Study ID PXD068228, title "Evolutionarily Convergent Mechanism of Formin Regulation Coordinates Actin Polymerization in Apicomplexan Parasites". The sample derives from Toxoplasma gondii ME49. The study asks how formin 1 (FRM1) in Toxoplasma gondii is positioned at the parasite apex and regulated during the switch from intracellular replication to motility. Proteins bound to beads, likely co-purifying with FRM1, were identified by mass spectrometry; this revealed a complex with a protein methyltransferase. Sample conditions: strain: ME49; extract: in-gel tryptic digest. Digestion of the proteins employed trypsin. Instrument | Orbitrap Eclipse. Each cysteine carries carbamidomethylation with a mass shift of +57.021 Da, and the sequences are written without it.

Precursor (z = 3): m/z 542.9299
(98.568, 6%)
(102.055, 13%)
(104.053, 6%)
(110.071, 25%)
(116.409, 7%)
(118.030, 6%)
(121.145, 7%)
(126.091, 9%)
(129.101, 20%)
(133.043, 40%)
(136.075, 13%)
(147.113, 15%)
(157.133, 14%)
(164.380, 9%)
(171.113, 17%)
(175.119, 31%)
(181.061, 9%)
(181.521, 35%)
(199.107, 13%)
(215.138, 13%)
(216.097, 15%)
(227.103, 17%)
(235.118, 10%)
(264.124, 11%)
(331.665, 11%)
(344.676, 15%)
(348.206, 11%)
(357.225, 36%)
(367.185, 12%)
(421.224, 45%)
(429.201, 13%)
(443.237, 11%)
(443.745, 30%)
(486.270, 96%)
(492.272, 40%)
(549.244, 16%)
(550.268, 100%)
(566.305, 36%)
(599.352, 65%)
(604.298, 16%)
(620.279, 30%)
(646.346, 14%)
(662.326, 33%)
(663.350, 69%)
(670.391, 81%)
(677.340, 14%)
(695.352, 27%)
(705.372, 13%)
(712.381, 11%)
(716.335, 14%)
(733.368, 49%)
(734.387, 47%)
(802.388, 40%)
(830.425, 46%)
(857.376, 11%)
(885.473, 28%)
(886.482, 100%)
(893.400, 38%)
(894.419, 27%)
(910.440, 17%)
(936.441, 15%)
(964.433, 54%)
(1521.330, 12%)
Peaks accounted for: [(102.055, "imm. E"), (104.053, "imm. M"), (110.071, "imm. H"), (133.043, "imm. C(cam)"), (175.119, "y1"), (331.665, "b6 2+"), (348.206, "b3"), (357.225, "y3-CH4SO"), (367.185, "b7 2+"), (421.224, "y3"), (486.270, "y4-CH4SO"), (549.244, "internal PHANE"), (550.268, "y4"), (599.352, "y5-CH4SO"), (620.279, "internal PHANEA"), (662.326, "b6"), (663.350, "y5"), (670.391, "y6-CH4SO"), (705.372, "a7"), (716.335, "b7-NH3"), (733.368, "b7"), (734.387, "y6"), (830.425, "y7-CH4SO"), (893.400, "b8"), (894.419, "y7"), (936.441, "a9"), (964.433, "b9")]
Likeliest peptide: LPHANEACALEVM[Oxidation]R (almost certain, 99%)
Matched intensity: 60% | Source protein: Myosin H (TGME49_243250, A0A125YQD4) | Neutral mass: 1625.768 Da | Order taken from the database: L1-H3, A4-E6, V12-M13